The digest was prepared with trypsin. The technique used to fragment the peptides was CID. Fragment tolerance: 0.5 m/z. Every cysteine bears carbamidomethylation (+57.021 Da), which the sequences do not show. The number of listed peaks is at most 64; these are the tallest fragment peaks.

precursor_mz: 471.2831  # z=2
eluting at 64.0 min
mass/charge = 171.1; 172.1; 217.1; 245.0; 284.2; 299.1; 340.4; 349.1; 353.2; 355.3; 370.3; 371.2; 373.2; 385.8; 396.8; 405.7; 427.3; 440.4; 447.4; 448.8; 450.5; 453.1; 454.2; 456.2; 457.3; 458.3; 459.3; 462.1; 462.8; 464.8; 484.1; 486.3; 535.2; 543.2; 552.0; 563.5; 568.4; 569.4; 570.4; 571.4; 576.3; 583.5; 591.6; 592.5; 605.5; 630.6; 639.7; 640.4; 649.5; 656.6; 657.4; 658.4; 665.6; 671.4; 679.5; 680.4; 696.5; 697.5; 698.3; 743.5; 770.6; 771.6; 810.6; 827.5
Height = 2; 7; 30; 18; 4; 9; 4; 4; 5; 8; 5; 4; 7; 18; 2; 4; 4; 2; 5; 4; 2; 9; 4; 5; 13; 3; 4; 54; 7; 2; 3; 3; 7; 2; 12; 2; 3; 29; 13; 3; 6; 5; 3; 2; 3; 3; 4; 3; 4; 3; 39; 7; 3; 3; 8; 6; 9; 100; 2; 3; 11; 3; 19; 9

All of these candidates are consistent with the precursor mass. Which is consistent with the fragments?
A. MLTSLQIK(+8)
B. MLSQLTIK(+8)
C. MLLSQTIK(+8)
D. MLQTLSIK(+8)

Answer: D, MLQTLSIK(+8). b and y ions matched in the spectrum: 6 for A, 5 for B, 5 for C and 8 for D.

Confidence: 0.95
Ion assignments:
569.4 → y5
697.5 → y6
810.6 → y7
245.0 → b2
373.2 → b3
679.5 → y6-H2O
456.2 → b4-H2O
457.3 → b4-NH3
657.4 → b6-NH3
217.1 → a2
355.3 → y3 or b3-H2O
462.1 → p-H2O++
458.3 → b4-NH3 M+1
570.4 → y5 M+1
658.4 → b6-NH3 M+1
698.3 → y6 M+1